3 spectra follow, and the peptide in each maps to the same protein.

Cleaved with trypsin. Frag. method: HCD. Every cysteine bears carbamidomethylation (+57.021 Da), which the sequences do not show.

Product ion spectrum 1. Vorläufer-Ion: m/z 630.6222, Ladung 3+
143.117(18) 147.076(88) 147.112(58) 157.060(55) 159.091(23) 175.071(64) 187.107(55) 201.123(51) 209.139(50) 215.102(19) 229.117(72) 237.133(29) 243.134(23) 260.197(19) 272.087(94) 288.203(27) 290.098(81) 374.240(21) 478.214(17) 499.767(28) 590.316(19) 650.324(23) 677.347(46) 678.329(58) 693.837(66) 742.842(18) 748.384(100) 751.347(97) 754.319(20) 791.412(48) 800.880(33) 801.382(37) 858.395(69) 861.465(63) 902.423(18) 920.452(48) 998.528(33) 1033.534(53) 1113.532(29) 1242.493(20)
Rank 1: SSDVDSWDHLASSENIK
Match confidence: almost certain, 99%
Identified fragments: 147.076 is a2+; 147.112 is y1+; 157.060 is b2-H2O+; 159.091 is imm W; 175.071 is b2+; 187.107 is DV-CO internal; 215.102 is DV internal; 260.197 is y2+; 272.087 is b3-H2O+; 290.098 is b3+; 374.240 is y3+; 499.767 is y9++; 590.316 is y5+; 650.324 is y11++; 677.347 is y6+; 693.837 is y12++; 742.842 is y13-NH3++; 748.384 is y7+; 751.347 is y13++; 800.880 is y14++; 801.382 is y14++ isotope; 858.395 is y15++; 861.465 is y8+; 998.528 is y9+

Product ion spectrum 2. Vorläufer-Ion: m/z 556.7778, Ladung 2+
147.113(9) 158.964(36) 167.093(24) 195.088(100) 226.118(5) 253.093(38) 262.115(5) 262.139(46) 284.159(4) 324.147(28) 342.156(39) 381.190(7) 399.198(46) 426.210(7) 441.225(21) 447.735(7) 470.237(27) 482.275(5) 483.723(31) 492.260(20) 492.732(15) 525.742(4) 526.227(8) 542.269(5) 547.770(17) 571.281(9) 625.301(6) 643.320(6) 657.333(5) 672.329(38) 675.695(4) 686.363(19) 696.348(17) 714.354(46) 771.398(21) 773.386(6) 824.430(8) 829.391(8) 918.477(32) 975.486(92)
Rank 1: HGFVTTAHDK
Match confidence: almost certain, 99%
Identified fragments: 147.113 is y1+; 167.093 is a2+; 195.088 is b2+; 253.093 is HD internal; 262.139 is y2+; 324.147 is b3-H2O+; 342.156 is b3+; 381.190 is y3-H2O+; 399.198 is y3+; 426.210 is b8++; 441.225 is b4+; 470.237 is y4+; 483.723 is b9++; 542.269 is b5+; 547.770 is prec-H2O++; 571.281 is y5+; 625.301 is b6-H2O+; 643.320 is b6+; 672.329 is y6+; 686.363 is a7+; 696.348 is b7-H2O+; 714.354 is b7+; 771.398 is y7+; 918.477 is y8+; 975.486 is y9+

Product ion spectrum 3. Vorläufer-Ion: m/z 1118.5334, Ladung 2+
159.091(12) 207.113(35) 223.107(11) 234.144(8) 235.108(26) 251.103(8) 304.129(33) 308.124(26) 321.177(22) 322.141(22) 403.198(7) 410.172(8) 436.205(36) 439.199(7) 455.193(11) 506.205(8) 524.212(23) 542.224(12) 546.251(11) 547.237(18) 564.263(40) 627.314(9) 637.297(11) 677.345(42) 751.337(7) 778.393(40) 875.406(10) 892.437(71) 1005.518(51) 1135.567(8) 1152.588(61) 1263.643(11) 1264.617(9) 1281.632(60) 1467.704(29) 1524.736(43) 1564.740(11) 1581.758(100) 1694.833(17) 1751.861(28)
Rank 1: SFSYGLGGWEFLNTLQDSSK
Match confidence: almost certain, 99%
Identified fragments: 159.091 is imm W; 207.113 is a2+; 223.107 is SY-CO internal; 234.144 is y2+; 235.108 is b2+; 251.103 is SY internal; 304.129 is b3-H2O+; 308.124 is SYG internal; 321.177 is y3+; 322.141 is b3+; 436.205 is y4+; 455.193 is FSYG internal; 524.212 is b5-H2O+; 542.224 is b5+; 546.251 is y5-H2O+; 547.237 is y5-NH3+; 564.263 is y5+; 637.297 is b6-H2O+; 677.345 is y6+; 751.337 is b8-H2O+; 778.393 is y7+; 875.406 is y8-NH3+; 892.437 is y8+; 1005.518 is y9+; 1135.567 is y10-NH3+; 1152.588 is y10+; 1281.632 is y11+; 1467.704 is y12+; 1524.736 is y13+; 1564.740 is y14-NH3+; 1581.758 is y14+; 1694.833 is y15+; 1751.861 is y16+

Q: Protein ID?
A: Uncharacterized protein (Bd2680, Q6MJT8, Bdellovibrio bacteriovorus).